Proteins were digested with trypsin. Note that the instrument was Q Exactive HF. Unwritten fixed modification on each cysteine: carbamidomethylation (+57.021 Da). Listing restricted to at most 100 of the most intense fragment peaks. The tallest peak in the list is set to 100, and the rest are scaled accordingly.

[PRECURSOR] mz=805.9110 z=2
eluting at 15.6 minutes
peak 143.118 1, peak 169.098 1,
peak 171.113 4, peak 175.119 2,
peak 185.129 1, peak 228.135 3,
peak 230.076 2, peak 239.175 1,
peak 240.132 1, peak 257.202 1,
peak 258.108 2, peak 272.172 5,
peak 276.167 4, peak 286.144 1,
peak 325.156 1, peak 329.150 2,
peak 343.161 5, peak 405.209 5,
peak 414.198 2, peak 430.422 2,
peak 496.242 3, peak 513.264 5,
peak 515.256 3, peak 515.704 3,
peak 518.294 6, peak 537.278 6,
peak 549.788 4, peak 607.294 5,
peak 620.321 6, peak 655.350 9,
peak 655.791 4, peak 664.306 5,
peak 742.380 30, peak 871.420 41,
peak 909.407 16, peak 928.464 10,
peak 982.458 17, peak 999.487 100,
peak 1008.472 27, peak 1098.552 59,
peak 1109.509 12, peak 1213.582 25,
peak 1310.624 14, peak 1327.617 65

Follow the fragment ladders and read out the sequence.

The neutral mass of the precursor (m/z 805.9110, 2+) is 1609.807 Da.

Here is the y series, read from the C-terminus and starting from water plus a proton (19.018):
y1 175.119: +156.101 = R
y2 276.167: +101.048 = T
y3 405.209: +129.042 = E
y4 518.294: +113.085 = L/I
y5 655.350: +137.056 = H
y6 742.380: +87.030 = S
y7 871.420: +129.040 = E
y8 999.487: +128.067 = Q
y9 1098.552: +99.065 = V
y10 1213.582: +115.030 = D
y11 1327.617: +114.035 = N
How far from the last y ion to MH+? 283.20 = a stretch that the mass alone does not identify

The b series is read from the N-terminus and starts from a proton (1.007):
b2 171.113: +170.106 = a mass that would fit A + V, or G + L/I
b? 513.264: +342.151 = a stretch that the mass alone does not identify

Between the cleavages of b 171.113 and y 1327.617, by the precursor mass: 113.09 = L/I

Together the steps give <gap 170.106>LNDVQESHLETR, with each open stretch written as its mass. Each L may be isoleucine.

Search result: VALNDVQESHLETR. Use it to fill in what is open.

170.106: VA, 170.106 by calculation
Calculated mass 1609.806 Da; observed 1609.807 Da.

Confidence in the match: 99%
Peaks accounted for:
- 143.118: a2
- 171.113: b2
- 175.119: y1
- 185.129: internal-AL
- 228.135: internal-LN
- 230.076: internal-ND
- 258.108: internal-QE
- 276.167: y2
- 343.161: internal-LND
- 405.209: y3
- 414.198: internal-ALND
- 496.242: b5-NH3
- 513.264: b5
- 518.294: y4
- 607.294: y10(2+)
- 655.350: y5
- 742.380: y6
- 871.420: y7
- 982.458: y8-NH3
- 999.487: y8
- 1098.552: y9
- 1213.582: y10
- 1327.617: y11